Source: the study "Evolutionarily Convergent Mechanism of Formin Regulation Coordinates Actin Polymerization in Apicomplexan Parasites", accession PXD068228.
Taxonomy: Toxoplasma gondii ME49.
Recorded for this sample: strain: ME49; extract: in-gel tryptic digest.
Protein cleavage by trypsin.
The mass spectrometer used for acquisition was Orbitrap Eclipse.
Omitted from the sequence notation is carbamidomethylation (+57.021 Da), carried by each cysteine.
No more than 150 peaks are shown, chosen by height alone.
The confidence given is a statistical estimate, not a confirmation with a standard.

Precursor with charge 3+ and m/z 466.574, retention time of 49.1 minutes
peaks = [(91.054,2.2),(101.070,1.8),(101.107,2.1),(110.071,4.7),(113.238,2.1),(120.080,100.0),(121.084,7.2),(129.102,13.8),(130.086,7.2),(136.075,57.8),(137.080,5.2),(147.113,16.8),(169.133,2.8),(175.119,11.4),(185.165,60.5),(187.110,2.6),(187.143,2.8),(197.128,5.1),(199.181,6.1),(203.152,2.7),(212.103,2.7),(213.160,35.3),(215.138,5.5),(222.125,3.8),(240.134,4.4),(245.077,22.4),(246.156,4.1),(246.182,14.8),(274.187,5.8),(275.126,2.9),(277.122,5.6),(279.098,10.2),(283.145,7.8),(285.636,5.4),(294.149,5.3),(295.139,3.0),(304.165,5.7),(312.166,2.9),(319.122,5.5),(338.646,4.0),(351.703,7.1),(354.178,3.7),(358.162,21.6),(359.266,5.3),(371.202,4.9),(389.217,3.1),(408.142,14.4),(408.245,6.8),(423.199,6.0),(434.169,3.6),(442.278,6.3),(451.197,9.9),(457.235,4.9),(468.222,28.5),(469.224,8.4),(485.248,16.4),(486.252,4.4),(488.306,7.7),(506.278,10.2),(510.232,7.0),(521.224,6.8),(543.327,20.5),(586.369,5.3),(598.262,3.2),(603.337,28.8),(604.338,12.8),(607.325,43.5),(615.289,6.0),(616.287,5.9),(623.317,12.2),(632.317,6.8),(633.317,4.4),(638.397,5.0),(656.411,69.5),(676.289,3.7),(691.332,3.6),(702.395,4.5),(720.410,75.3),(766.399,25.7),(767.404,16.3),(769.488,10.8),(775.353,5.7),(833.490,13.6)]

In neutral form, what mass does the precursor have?
M = (m/z − 1.00728) × 3 = 1396.700 Da.

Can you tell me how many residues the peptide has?
It has 11 residues.

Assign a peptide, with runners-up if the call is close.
{"KQNNFYDELVK": "confident"}

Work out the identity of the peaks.
* 101.070 = imm Q
* 101.107 = a1
* 120.080 = b2-H2O 2+
* 129.102 = y1-H2O
* 130.086 = y1-NH3
* 136.075 = imm Y
* 137.080 = imm Y isotope
* 147.113 = y1
* 240.134 = b2-NH3
* 246.182 = y2
* 354.178 = b3-NH3
* 358.162 = int. DEL
* 359.266 = y3
* 371.202 = b3
* 408.142 = int. YDE
* 457.235 = y7 2+
* 468.222 = b4-NH3
* 469.224 = b4-NH3 isotope
* 485.248 = b4
* 486.252 = b4 isotope
* 488.306 = y4
* 521.224 = int. YDEL
* 603.337 = y5
* 604.338 = y5 isotope
* 615.289 = b5-NH3
* 632.317 = b5
* 633.317 = b5 isotope
* 766.399 = y6
* 767.404 = y6 isotope

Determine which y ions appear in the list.
y1, y2, y3, y4, y5, y6 and y7.